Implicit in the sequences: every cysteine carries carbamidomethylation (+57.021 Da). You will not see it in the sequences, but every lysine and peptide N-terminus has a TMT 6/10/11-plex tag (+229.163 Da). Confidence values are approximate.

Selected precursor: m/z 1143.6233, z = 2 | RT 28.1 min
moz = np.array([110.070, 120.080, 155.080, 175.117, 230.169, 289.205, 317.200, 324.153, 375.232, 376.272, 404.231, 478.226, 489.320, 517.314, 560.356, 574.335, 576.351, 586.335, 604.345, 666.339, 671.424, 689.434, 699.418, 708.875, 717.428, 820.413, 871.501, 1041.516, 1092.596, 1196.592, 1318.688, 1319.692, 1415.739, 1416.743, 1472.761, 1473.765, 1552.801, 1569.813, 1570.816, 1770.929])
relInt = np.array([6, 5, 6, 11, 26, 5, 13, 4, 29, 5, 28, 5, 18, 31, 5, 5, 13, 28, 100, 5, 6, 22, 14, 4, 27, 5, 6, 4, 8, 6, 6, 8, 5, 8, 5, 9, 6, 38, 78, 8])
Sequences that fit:
#1 SSISIPGPPETLQIFDISR (confident, 99%)
Modifications: only the fixed ones | Elemental formula: C100[13C]4H169N24[15N]O32 | Calculated mass: 2285.2470 Da | Error: -6.5 ppm | Share of listed intensity explained: 79% | Observed mass: 2285.232 Da | Order not shown by the fragments: P9-E10, T11-D16, I17-S18
Annotated peaks:
F immonium 120.080
PG internal 155.080
y1 175.117
intact tag 230.169
a1 289.205
b1 317.200
PPE internal 324.153
y3 375.232
b2 404.231
PGPPE internal 478.226
a3 489.320
b3 517.314
a4 576.351
b4-H2O 586.335
b4 604.345
PPETLQ internal 666.339
a5 689.434
b5-H2O 699.418
b5 717.428
b7 871.501
y9 1092.596
y11 1318.688
y11 13C 1319.692
y12 1415.739
y12 13C 1416.743
y13 1472.761
y13 13C 1473.765
y14-NH3 1552.801
y14 1569.813

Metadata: Peptides were produced with trypsin as the protease. Dissociation method: HCD.